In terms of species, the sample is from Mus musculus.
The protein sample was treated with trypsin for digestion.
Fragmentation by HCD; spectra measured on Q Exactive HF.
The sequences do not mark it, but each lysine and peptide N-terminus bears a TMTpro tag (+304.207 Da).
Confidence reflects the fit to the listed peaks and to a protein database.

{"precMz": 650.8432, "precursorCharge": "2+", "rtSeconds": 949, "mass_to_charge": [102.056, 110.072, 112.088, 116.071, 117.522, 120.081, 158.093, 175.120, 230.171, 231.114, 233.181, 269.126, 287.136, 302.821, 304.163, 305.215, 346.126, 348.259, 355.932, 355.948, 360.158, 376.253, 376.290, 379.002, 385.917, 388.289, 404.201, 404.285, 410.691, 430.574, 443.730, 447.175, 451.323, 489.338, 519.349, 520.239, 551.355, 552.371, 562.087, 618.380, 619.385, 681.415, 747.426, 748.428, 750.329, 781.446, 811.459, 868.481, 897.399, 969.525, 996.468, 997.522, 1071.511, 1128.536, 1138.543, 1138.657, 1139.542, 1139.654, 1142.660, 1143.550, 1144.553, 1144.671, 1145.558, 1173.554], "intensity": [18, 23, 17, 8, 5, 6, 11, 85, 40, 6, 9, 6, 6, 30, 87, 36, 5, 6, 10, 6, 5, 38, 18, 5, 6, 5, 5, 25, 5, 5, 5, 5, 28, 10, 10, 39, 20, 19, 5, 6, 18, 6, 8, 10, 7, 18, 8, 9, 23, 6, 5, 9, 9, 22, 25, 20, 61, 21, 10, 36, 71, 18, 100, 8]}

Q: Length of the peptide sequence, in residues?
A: The peptide has 8 residues.

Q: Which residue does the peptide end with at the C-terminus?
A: Arginine (R).

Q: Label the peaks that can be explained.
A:
ion	m/z
E immonium	102.06
R-NH3 immonium	112.09
F immonium	120.08
y1-NH3	158.09
y1	175.12
y2-NH3	287.14
y2	304.16
tag ion	305.22
int ESE	346.13
a1	376.29
b1	404.29
int TESE	447.18
y4	520.24
b2	551.36
y6	750.33
b4	781.45
b5	868.48
y7	897.40
a6	969.53
b6	997.52

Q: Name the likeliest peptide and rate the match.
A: VFTESEER (0.99)

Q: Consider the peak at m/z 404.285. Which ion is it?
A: At m/z 404.285 the ion is b1, which denotes the first residue (V), charge 1+.